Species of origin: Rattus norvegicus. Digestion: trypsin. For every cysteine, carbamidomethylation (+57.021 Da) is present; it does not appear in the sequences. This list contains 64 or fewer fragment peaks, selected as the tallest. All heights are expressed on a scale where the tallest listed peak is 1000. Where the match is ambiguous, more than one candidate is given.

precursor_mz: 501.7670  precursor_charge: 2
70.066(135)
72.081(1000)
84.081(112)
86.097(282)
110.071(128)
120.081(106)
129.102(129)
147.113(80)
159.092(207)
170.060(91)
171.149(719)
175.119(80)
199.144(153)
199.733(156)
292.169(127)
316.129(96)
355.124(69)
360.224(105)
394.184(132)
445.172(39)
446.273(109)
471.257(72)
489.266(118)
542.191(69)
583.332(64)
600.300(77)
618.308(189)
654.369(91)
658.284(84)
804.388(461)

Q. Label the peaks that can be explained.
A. immonium V (72.081); immonium K-NH3 (84.081); y1-H2O (129.102); y1 (147.113); immonium W (159.092); a2 (171.149); b2 (199.144); internal WE (316.129); y3 (360.224); y6-NH3++ (394.184); internal WEE (445.172); y4-H2O (471.257); y4 (489.266); y5-H2O (600.300); y5 (618.308); y6 (804.388)

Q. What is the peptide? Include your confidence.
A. VVWEENVK
Confidence in the match: 99%

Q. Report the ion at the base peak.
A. m/z 72.081 represents immonium V, namely the immonium ion of valine.